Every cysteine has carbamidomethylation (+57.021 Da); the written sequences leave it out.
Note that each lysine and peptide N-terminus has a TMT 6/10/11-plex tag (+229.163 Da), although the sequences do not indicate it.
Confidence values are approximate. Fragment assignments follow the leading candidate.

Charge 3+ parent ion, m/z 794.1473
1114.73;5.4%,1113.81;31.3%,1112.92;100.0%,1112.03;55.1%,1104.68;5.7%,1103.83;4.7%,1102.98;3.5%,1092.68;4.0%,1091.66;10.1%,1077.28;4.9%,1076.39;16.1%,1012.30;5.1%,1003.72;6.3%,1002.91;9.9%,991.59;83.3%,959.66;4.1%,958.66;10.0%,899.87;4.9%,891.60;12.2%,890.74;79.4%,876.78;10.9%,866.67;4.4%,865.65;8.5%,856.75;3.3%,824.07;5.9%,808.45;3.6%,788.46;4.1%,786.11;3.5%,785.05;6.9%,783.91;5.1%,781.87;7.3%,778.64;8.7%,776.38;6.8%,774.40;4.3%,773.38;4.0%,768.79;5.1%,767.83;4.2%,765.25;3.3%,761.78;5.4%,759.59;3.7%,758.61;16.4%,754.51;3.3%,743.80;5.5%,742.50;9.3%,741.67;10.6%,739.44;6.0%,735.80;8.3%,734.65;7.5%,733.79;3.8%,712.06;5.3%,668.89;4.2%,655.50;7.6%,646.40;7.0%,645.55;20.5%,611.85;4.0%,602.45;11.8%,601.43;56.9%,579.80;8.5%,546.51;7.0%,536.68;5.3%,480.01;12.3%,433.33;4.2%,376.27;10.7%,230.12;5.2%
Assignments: y1 +K = 376.27, y3 +PQ = 601.43, y4 +K = 958.66, y4(2+) = 480.01, y6(2+) +SI = 579.80, y7(2+) +M = 645.55, y9(2+) +PE = 758.61, y10(2+) +M = 824.07, b2 +FK = 734.65, b3 +M = 865.65, b3(2+) = 433.33, b5 +PE = 1091.66, b6(2+) +M = 611.85, b7(2+) +S = 655.50, b8(2+) +I = 712.06, b9(2+) +K = 890.74, y11(2+) or b11(2+) = 1002.91, y3 iso1 = 602.45, b3 iso1 = 866.67, y4 iso1 = 959.66, b5 iso1 = 1092.68
Top candidate: FKMPEMSIKPQK
Chance of being right: 0.99
Mods: only the fixed ones
Molecular formula: C98[13C]16H190N20[15N]4O25S2
Calculated monoisotopic mass: 2379.4194 Da
Matched intensity: 37%
From protein: Neuroblast differentiation-associated protein AHNAK (AHNAK, Q09666)
Species: Homo sapiens
Residues whose order the peaks leave open: F1-K2, P4-E5, P10-Q11

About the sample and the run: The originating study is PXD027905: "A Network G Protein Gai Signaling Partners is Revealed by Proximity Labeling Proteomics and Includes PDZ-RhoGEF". Organism of origin: Homo sapiens. The proteins were cleaved with trypsin. Mass spectrometer: Orbitrap Fusion. Fragmentation method: CID. MS2 resolution: low (0.5 m/z tolerance).